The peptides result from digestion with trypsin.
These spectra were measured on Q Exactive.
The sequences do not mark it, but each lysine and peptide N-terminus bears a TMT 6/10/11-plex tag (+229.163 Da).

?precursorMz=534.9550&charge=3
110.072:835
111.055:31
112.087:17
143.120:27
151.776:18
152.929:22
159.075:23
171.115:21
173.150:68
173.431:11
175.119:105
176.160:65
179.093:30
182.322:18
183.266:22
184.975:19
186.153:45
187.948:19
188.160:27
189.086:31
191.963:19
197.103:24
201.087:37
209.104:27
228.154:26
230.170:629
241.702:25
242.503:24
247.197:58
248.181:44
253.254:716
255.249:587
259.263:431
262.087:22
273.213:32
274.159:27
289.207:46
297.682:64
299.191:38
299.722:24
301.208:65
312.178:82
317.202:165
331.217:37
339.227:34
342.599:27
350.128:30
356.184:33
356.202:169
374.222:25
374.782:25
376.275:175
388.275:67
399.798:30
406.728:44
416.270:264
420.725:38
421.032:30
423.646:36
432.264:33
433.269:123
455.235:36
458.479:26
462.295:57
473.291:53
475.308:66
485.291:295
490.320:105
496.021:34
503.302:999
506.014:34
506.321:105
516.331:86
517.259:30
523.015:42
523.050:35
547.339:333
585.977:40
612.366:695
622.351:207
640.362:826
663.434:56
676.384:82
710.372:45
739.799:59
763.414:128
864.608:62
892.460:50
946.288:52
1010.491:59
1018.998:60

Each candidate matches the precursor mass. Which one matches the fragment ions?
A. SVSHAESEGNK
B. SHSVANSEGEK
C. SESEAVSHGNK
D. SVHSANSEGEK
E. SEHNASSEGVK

A, SVSHAESEGNK.

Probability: 0.99
Peak assignments:
503.302 → b3
110.072 → immonium H
640.362 → b4
612.366 → a4
230.170 → cleaved tag
547.339 → y3
485.291 → b3-H2O
416.270 → b2
622.351 → b4-H2O
376.275 → y1
356.202 → b5++
317.202 → b1
763.414 → y5
490.320 → y2
676.384 → y4
388.275 → a2
475.308 → a3
473.291 → y2-NH3
892.460 → y6
289.207 → a1
420.725 → b6++
201.087 → AE internal
455.235 → b7-H2O++
209.104 → HA internal